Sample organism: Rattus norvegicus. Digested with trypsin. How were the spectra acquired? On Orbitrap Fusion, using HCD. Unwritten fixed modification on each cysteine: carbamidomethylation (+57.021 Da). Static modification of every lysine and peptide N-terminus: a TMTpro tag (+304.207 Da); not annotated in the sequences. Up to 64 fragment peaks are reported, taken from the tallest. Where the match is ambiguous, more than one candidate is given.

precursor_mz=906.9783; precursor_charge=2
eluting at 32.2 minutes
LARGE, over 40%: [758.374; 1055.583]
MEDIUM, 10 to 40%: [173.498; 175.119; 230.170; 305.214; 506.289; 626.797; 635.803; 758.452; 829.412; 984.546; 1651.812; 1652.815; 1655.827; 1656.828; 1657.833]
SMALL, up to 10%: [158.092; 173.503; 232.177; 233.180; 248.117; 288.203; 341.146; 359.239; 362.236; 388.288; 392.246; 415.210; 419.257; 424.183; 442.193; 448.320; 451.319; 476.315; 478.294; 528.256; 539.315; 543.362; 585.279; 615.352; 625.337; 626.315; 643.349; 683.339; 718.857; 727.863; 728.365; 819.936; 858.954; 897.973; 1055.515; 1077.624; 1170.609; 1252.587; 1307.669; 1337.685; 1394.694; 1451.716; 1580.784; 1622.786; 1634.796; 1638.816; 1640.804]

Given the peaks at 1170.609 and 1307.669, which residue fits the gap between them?
Observed difference: 137.060. Matching residue: histidine (H). Residue mass: 137.059.

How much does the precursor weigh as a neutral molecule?
That works out to 1811.942 Da: (m/z − 1.00728) × 2.

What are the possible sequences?
GGSHDAPENTLAAIR
Confidence: secure

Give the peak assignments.
1055.583 [y10] | 758.374 [b5] | 175.119 [y1] | 984.546 [y9] | 829.412 [b6] | 758.452 [y7] | 305.214 [tag ion] | 626.797 [b10-H2O++] | 506.289 [b3] | 635.803 [b10++] | 1170.609 [y11] | 362.236 [b1] | 419.257 [b2] | 341.146 [int. PEN] | 478.294 [a3] | 585.279 [b9++] | 359.239 [y3] | 897.973 [p-H2O++] | 288.203 [y2] | 528.256 [b8++] | 543.362 [y5] | 683.339 [b11-H2O++] | 1307.669 [y12] | 615.352 [a4] | 643.349 [b4] | 158.092 [y1-NH3] | 442.193 [int. PENT] | 1252.587 [b10-H2O] | 728.365 [b12++ isotope] | 626.315 [int. PENTLA] | 1394.694 [y13] | 718.857 [b12-H2O++] | 1451.716 [y14] | 625.337 [b4-H2O] | 727.863 [b12++] | 1055.515 [b8]

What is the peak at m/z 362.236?
The ion observed at m/z 362.236 is b1. It represents the first residue (G), charge 1+.

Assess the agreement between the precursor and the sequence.
Calc. m/z 906.9798, error -1.7 ppm.

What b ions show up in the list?
b1, b2, b3, b4, b5, b6, b8, b9, b10 and b12.